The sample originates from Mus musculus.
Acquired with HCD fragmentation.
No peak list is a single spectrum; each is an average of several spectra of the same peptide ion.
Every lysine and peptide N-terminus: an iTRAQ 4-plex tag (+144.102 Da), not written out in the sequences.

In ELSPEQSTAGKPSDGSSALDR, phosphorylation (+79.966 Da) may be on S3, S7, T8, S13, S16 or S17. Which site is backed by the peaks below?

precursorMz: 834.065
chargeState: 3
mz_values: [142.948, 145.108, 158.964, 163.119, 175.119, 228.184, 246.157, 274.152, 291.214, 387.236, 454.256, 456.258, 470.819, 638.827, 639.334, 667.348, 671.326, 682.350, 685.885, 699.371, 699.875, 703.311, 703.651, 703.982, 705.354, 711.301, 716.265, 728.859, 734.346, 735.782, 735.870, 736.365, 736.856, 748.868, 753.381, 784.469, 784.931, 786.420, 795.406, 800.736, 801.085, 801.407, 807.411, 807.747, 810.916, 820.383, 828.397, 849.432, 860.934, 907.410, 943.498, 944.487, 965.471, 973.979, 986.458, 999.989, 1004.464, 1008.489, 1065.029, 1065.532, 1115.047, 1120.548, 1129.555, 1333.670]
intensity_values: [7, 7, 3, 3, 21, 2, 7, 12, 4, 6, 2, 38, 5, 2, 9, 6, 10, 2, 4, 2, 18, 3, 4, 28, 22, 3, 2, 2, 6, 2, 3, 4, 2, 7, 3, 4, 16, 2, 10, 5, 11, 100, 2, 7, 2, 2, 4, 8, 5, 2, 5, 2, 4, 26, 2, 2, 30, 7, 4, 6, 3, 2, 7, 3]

For y16 2+ at 860.934 and y18 2+ at 973.979, S3 gives a match and placement on S7 gives none. Ion(s) y14 2+ at 753.381, y16 2+ at 860.934 and y18 2+ at 973.979: match for S3, no match for T8. y12 2+ at 667.348, y18 2+ at 973.979 and y10 at 1004.464 can be explained by S3 but not by S13. The site of modification is S3; the peptide is ELS(+79.97)PEQSTAGKPSDGSSALDR.

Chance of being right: 99%
Matched peaks: prec-H3PO4 3+ at 801.407, b3-H3PO4 at 456.258, y10 at 1004.464, y18 2+ at 973.979, y7 at 705.354, y1 at 175.119, b11-H3PO4 2+ at 699.875, b1 at 274.152, b14-H3PO4 2+ at 849.432, whole tag at 145.108, b11 2+ at 748.868, y19-H3PO4 2+ at 1008.489, a1 at 246.157, y20-H3PO4 2+ iso1 at 1065.532, y12 2+ at 667.348, b2 at 387.236, y16 2+ at 860.934, y20-H3PO4 2+ at 1065.029, y18-NH3 2+ at 965.471, prec-NH3 3+ at 828.397, y14 2+ at 753.381, y12 at 1333.670, y11 2+ at 638.827, b5-H3PO4 at 682.350, y9 at 907.410, y8 at 820.383, y10-H2O at 986.458